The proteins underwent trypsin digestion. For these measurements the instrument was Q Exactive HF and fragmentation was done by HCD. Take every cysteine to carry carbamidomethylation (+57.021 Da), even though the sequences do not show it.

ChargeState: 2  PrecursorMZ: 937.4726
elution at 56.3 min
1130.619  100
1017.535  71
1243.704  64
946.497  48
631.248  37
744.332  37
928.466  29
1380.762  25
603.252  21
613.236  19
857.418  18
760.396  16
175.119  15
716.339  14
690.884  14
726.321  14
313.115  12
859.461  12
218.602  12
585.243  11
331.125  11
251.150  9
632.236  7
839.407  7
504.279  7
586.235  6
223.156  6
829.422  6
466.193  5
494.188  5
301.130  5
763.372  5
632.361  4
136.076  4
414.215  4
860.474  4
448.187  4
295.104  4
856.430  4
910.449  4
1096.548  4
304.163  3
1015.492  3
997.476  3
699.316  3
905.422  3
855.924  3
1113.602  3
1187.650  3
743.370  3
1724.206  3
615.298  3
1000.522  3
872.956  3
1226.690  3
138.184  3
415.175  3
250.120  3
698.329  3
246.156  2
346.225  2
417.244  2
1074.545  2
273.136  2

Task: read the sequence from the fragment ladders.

The precursor has m/z 937.4726 and charge 2+, which gives a neutral mass of 1872.931 Da.

y ions: C-terminus first, starting mass water plus a proton (19.018):
y1 175.119: +156.101 = R
y2 304.163: +129.044 = E
y3 417.244: +113.081 = L/I
y4 504.279: +87.035 = S
y6 760.396: +256.117 = possibly Q + Q
y7 859.461: +99.065 = V
y8 946.497: +87.036 = S
y9 1017.535: +71.038 = A
y10 1130.619: +113.084 = L/I
y11 1243.704: +113.085 = L/I
y12 1380.762: +137.058 = H
Spacing between the final y ion and MH+: 493.18 = a gap, left open

The b ladder begins at 1.007 (a proton) and is read from the N-terminus:
b? 331.125: +330.118 = a gap, left open
b? 494.188: +163.063 = Y
b? 631.248: +137.060 = H
b? 744.332: +113.084 = L/I
b? 857.418: +113.086 = L/I
b? 1015.492: +158.074 = a gap that fits A + S, or G + T (order open)

Putting the steps together: {330.118}YHLLASV{256.117}SLER. This is not a full sequence. Mass does not tell L from I, so L stands for either.

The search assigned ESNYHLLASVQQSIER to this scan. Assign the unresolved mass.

ESN weighs 330.118, for the gap of 330.118.
QQ weighs 256.117, for the gap of 256.117.
The whole peptide comes to 1872.933 Da, against 1872.931 measured.

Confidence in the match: 0.99
Annotation: 1130.619 is y10; 1017.535 is y9; 1243.704 is y11; 946.497 is y8; 631.248 is b5; 744.332 is b6; 1380.762 is y12; 603.252 is a5; 613.236 is b5-H2O; 857.418 is b7; 760.396 is y6; 175.119 is y1; 716.339 is a6; 690.884 is y12^2; 726.321 is b6-H2O; 313.115 is b3-H2O; 859.461 is y7; 331.125 is b3; 251.150 is int(HL); 839.407 is b7-H2O; 504.279 is y4; 223.156 is int(HL-CO); 829.422 is a7; 466.193 is a4; 494.188 is b4; 301.130 is int(YH); 136.076 is immonium Y; 414.215 is int(YHL); 910.449 is b8-H2O; 1096.548 is b10-H2O; 304.163 is y2; 1015.492 is b9; 997.476 is b9-H2O; 1113.602 is y10-NH3; 743.370 is y6-NH3; 872.956 is y15^2; 415.175 is int(NYH); 417.244 is y3; 273.136 is int(YH-CO)